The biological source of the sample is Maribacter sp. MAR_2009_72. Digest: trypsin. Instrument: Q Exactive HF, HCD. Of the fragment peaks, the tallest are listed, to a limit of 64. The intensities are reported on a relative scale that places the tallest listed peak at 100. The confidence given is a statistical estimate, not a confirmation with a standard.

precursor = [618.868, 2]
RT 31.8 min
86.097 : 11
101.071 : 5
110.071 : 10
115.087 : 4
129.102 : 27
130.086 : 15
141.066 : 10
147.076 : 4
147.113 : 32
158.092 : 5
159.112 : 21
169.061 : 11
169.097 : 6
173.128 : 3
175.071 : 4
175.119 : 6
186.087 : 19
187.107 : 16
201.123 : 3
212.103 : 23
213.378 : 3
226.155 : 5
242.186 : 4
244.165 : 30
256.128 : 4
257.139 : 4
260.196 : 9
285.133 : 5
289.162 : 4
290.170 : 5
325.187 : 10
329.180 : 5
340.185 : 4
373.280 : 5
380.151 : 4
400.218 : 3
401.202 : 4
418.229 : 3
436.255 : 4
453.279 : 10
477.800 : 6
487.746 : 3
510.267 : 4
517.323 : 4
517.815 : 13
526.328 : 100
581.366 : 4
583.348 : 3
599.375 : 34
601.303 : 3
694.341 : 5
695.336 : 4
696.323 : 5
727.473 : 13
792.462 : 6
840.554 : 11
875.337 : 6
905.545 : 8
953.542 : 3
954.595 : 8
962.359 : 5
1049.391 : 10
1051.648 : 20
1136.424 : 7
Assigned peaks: 86.097 -> imm. L/I, 129.102 -> y1-H2O, 130.086 -> y1-NH3, 147.113 -> y1, 158.092 -> a2, 169.061 -> b2-NH3, 186.087 -> b2, 212.103 -> int. NP, 226.155 -> int. KP, 242.186 -> y2-H2O, 260.196 -> y2, 325.187 -> int. PNL, 340.185 -> int. PEL, 373.280 -> y3, 380.151 -> b4-NH3, 453.279 -> int. PNLK, 477.800 -> y8²⁺, 510.267 -> b5, 517.323 -> y9-H2O²⁺, 517.815 -> y9-NH3²⁺, 526.328 -> y9²⁺, 581.366 -> y5-H2O, 583.348 -> y10²⁺, 599.375 -> y5, 727.473 -> y6, 840.554 -> y7, 954.595 -> y8, 1051.648 -> y9
Likeliest peptide: ANPNLKPELLK [almost certain]
Mods: none | Molecular formula: C56H97N15O16 | Calculated monoisotopic mass: 1235.7238 Da | Explained intensity: 64% | Bonds covered: 9 of 10 | Precursor neutral mass: 1235.721 Da | Stretches of unproven order: P7-E8